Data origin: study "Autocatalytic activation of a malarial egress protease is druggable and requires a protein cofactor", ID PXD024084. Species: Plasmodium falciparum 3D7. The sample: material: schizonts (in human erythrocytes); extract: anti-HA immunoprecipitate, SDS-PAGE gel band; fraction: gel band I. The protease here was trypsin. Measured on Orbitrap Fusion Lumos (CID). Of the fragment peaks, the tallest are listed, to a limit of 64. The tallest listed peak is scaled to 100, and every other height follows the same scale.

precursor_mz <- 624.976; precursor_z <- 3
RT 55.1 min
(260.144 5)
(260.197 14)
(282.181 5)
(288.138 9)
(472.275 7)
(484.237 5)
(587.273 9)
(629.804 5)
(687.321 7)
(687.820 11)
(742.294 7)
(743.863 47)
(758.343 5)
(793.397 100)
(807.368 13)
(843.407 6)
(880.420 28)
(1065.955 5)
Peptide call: IC[Propionamide]VIDSGIDYNHPDLK
Est. probability: 40%
Measured neutral mass: 1871.906 Da
Annotation:
mz,ion
260.197,y2
472.275,y4
629.804,y11^2
687.321,y12^2
743.863,y13^2
793.397,y14^2
880.420,y15^2
288.138,b2
807.368,b14^2
260.144,a2